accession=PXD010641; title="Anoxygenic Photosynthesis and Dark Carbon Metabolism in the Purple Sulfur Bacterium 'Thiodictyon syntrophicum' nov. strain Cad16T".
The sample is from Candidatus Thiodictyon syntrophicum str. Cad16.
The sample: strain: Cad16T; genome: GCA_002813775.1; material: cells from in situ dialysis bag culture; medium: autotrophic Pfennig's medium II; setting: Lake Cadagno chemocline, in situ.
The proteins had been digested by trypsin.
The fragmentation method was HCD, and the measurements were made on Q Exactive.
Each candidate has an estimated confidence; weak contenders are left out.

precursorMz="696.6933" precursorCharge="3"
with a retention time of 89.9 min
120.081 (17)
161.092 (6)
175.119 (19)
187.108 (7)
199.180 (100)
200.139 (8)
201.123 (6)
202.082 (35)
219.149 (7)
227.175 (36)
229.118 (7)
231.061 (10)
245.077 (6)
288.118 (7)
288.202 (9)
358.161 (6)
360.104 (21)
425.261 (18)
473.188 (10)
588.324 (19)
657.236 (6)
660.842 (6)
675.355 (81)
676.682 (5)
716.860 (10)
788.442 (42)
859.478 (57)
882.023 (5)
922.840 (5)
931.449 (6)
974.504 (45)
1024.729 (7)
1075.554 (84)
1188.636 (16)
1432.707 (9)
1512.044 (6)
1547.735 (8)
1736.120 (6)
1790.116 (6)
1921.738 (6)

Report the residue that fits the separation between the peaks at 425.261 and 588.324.
Measured gap 163.063 versus residue mass 163.063: a match to tyrosine (Y).

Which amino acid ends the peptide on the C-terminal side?
R = arginine.

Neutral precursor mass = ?
That works out to 2087.058 Da: (m/z − 1.00728) × 3.

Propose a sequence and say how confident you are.
  LLSNLDDEITDALSYHLR [secure]

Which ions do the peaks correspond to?
175.119: y1 | 288.202: y2 | 425.261: y3 | 588.324: y4 | 675.355: y5 | 788.442: y6 | 859.478: y7 | 974.504: y8 | 1075.554: y9 | 1188.636: y10 | 1432.707: y12 | 716.860: y12(2+) | 1547.735: y13 | 931.449: y16(2+) | 227.175: b2 | 199.180: a2 | 201.123: internal LS | 202.082: internal SN | 229.118: internal LD | 231.061: internal DD | 245.077: internal DE | 288.118: internal TDA | 358.161: internal DEI | 360.104: internal DDE | 473.188: internal LDDE

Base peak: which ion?
What appears at m/z 199.180 is a2, namely the first 2 residues (LL), charge 1+, minus CO.

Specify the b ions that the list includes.
b2.